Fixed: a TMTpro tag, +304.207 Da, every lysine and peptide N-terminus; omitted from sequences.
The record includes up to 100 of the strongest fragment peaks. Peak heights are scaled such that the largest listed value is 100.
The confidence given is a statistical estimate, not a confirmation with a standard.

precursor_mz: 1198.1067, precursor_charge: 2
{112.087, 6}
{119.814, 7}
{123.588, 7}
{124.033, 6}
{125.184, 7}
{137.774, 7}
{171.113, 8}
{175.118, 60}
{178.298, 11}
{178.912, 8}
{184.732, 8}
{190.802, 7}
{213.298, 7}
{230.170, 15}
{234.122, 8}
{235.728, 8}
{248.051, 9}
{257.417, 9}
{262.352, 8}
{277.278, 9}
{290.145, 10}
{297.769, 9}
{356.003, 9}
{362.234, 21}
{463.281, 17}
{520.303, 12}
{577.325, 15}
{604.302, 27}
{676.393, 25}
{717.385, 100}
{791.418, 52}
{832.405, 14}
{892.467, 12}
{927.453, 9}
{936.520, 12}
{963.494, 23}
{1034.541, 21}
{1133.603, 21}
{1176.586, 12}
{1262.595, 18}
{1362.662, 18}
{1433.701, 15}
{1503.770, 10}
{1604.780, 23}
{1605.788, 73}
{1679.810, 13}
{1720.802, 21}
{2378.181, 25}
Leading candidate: GTGGVDTAAVAD(-h2o)VYDISNIDR (confidence 70%) or GTGGVDTAAVADVYD(-h2o)ISNIDR (confidence 15%)
From protein: Creatine kinase S-type, mitochondrial (Ckmt2, Q6P8J7)
Neutral mass: 2394.199 Da
Fragment annotation under the best match: 112.087 immonium R-NH3, 171.113 internal AV, 175.118 y1, 290.145 y2, 362.234 b1, 463.281 b2, 520.303 b3, 577.325 b4, 604.302 y5, 676.393 b5, 717.385 y6, 791.418 b6, 832.405 y7, 892.467 b7, 963.494 b8, 1034.541 b9, 1133.603 b10, 1262.595 y11, 1604.780 y15

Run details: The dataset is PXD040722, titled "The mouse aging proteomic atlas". Source organism: Mus musculus. The sample: strain: C57BL/6J; genotype: wild type; mixed in run: ages 6, 15, 24 and 30 months. The proteins underwent trypsin digestion. Spectrometer: Orbitrap Fusion Lumos.